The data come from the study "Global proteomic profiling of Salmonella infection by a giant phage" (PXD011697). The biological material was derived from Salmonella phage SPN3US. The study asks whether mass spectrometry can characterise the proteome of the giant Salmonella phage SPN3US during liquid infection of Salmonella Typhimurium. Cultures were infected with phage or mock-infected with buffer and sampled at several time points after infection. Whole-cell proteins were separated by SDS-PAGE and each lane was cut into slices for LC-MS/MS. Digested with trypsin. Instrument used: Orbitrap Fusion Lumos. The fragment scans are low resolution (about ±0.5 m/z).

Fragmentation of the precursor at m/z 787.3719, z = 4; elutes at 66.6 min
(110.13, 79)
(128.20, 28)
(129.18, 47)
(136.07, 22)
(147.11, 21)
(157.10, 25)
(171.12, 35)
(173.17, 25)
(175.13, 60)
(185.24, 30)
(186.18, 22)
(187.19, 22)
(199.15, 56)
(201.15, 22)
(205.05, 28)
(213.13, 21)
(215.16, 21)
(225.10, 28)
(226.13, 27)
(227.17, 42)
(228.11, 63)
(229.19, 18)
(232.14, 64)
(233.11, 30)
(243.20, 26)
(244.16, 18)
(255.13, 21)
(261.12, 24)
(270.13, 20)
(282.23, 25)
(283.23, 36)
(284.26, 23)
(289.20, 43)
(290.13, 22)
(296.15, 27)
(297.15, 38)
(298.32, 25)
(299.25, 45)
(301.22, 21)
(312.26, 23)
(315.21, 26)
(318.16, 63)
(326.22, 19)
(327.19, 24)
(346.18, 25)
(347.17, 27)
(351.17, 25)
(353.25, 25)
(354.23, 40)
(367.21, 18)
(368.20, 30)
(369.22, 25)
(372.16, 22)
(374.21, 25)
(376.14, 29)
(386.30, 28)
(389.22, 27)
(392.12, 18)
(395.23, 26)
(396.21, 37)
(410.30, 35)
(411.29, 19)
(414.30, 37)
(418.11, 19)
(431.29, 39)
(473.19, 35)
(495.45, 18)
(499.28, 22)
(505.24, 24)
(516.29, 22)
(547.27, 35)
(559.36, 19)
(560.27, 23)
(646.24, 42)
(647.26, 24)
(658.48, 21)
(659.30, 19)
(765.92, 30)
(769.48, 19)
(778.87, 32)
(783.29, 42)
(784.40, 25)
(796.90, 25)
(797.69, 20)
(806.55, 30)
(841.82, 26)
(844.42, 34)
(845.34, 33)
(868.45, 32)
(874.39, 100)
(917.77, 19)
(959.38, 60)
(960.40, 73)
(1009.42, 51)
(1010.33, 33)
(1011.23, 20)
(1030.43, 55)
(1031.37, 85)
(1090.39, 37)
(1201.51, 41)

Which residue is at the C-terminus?
Arginine, written R.

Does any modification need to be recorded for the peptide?
Yes. On the peptide: carbamidomethylation on C18.

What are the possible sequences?
IGGVSLPPYDSLNLGAHC(cam)GDNPEHVEENR [0.99]

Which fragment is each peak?
110.13 H immonium, 136.07 Y immonium, 157.10 y1-H2O, 171.12 b2, 175.13 y1, 228.11 b3, 289.20 y2, 327.19 b4, 414.30 b5, 418.11 y3, 505.24 y8++, 547.27 y4, 646.24 y5, 647.26 y5 M+1, 783.29 y6, 784.40 y6 M+1, 796.90 y13++, 874.39 y23+++, 1009.42 y8, 1010.33 y8 M+1, 1031.37 y18++

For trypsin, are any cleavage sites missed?
Missed cleavages: none.

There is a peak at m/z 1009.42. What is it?
The signal at m/z 1009.42 corresponds to y8, namely the last 8 residues (PEHVEENR), charge 1+.